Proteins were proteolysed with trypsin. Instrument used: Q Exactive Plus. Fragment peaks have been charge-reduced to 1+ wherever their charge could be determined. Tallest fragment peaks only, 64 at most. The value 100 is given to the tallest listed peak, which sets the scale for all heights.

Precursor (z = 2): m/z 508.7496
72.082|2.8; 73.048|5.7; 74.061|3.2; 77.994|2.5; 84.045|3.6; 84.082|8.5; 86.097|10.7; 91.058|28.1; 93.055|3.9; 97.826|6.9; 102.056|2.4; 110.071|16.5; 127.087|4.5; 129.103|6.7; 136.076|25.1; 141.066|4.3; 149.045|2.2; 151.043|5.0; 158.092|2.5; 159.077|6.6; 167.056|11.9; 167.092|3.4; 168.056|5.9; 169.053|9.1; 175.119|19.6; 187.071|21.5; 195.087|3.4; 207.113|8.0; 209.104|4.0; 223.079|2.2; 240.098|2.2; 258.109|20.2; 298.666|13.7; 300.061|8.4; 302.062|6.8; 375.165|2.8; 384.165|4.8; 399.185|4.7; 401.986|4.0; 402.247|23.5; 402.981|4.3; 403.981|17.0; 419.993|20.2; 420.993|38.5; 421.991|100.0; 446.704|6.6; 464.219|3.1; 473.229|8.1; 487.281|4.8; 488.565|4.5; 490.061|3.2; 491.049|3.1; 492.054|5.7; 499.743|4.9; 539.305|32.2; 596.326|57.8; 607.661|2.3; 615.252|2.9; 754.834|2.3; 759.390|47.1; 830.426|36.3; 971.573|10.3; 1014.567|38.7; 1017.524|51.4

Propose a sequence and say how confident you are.
ADAYGHGAVR [0.99]

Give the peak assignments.
596.326 = y6, 759.390 = y7, 830.426 = y8, 539.305 = y5, 136.076 = imm. Y, 402.247 = y4, 187.071 = b2, 258.109 = b3, 175.119 = y1, 110.071 = imm. H, 298.666 = y6²⁺, 473.229 = y9²⁺, 159.077 = a2, 499.743 = prec-H2O²⁺, 195.087 = internal-GH, 167.092 = internal-GH-CO, 615.252 = b6, 72.082 = imm. V, 158.092 = y1-NH3, 240.098 = b3-H2O

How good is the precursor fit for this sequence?
Error +1.1 ppm vs. calculated m/z 508.7490.